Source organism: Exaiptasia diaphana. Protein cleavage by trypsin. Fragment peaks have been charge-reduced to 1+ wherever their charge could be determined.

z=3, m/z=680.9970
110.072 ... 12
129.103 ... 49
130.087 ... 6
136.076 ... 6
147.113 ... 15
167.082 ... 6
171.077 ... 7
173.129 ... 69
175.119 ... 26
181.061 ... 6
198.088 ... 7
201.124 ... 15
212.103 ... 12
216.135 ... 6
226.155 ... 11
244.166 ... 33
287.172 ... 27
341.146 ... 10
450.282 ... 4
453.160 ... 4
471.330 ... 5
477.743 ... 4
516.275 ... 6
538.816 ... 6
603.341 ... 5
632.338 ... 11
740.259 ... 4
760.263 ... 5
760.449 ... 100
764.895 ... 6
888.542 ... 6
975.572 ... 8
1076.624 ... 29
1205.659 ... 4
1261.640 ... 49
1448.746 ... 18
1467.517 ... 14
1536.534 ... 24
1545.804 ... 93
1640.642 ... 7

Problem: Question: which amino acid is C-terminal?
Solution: Residue: arginine (R).

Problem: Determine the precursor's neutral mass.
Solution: 2039.969 Da, found by subtracting 1.00728 from the m/z and multiplying the difference by 3.

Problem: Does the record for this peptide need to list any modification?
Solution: Yes, namely phosphorylation on S3.

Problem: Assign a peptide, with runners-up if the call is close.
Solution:
- SIS[Phospho]QPNEETSKPNVFKR	90%
- S[Phospho]ISQPNEETSKPNVFKR	10%
Localization is not certain.

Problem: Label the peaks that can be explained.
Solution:
m/z 173.13: a2+
m/z 175.12: y1+
m/z 201.12: b2+
m/z 212.10: int PN
m/z 216.14: int SK
m/z 226.16: int KP
m/z 341.15: int PNE
m/z 450.28: y3+
m/z 538.82: y9++
m/z 603.34: y10++
m/z 760.45: y6+
m/z 764.90: y13-NH3++
m/z 888.54: y7+
m/z 975.57: y8+
m/z 1076.62: y9+
m/z 1205.66: y10+
m/z 1448.75: y12+
m/z 1545.80: y13+